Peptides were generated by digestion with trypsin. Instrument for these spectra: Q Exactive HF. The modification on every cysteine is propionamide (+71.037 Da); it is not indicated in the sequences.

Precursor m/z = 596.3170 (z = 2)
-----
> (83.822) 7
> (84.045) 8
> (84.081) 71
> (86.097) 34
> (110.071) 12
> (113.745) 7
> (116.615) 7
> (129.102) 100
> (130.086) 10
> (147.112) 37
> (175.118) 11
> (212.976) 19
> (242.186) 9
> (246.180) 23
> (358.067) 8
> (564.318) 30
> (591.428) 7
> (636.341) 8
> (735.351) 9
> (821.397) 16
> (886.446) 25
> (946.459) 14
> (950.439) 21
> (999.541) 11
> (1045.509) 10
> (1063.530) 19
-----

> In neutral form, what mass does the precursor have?
1190.619 Da [(m/z − 1.00728) × 2].

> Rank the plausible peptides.
KLEADM[+15.9949]LEVK
Conf.: secure
Other contenders: none in contention

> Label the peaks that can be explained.
* 147.112 = y1
* 246.180 = y2
* 821.397 = y7
* 950.439 = y8
* 1063.530 = y9
* 242.186 = b2
* 946.459 = b8
* 1045.509 = b9
* 129.102 = y1-H2O
* 130.086 = y1-NH3
* 886.446 = y8-CH4SO
* 564.318 = precursor-CH4SO++
* 84.045 = E-H2O immonium
* 84.081 = K-NH3 immonium
* 86.097 = L/I immonium

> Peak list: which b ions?
b2, b8 and b9.

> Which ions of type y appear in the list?
y1, y2, y7, y8 and y9.

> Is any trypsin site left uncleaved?
1: after K1.